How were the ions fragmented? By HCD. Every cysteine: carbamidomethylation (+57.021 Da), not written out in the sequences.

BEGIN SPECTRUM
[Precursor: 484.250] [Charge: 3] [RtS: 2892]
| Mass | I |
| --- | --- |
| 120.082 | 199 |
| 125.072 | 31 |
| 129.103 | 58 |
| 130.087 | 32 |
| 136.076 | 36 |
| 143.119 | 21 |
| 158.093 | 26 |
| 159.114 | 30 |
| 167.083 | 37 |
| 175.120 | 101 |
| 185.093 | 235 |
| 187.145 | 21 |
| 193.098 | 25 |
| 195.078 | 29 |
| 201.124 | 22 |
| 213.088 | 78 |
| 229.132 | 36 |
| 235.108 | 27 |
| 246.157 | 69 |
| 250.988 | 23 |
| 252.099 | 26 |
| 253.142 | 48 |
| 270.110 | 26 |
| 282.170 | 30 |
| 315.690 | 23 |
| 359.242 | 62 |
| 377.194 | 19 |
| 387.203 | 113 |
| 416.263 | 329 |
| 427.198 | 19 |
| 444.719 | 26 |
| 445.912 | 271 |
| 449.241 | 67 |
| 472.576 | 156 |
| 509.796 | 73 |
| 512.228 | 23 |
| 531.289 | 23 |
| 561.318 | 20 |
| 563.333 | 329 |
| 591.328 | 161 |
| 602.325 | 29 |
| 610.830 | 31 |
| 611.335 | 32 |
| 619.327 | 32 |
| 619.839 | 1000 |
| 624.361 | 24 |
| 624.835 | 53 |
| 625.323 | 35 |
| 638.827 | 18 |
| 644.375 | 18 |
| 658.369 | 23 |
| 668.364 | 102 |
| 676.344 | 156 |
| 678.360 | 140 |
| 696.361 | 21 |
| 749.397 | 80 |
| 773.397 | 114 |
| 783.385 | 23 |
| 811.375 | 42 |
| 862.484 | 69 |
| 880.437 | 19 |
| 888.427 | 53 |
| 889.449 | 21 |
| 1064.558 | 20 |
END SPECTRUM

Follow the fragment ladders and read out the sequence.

The precursor has m/z 484.250 and charge 3+, which gives a neutral mass of 1449.728 Da.

The y ions, taken from the C-terminus, build up from water plus a proton (19.018):
y1 175.120: +156.102 = R
y2 246.157: +71.037 = A
y3 359.242: +113.085 = L/I
y4 416.263: +57.021 = G
y5 563.333: +147.070 = F
y6 678.360: +115.027 = D
y7 749.397: +71.037 = A
y8 862.484: +113.087 = L/I
Gap from the last y ion to MH+: 588.25 = residues left unassigned

Beginning at a proton (1.007), read the b ions from the N-terminus:
b 773.397: +772.390 = residues left unassigned
b 888.427: +115.030 = D

Partial sequence: [588.25 Da]LADFGLAR. L = Leu or Ile.

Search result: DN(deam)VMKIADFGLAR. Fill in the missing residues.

588.25 = DN(deam)VMK (calculated 588.258)
Calculated mass 1449.729 Da; observed 1449.728 Da.

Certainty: 99%
Fragment assignments:
563.333  y5
416.263  y4
445.912  y12+++
120.082  immonium F
678.360  y6
773.397  b7
387.203  b7++
668.364  y12++
175.120  y1
749.397  y7
862.484  y8
246.157  y2
359.242  y3
888.427  b8
229.132  y2-NH3
282.170  y5++
602.325  y11-NH3++
444.719  b8++
158.093  y1-NH3
561.318  y10++
638.827  b12++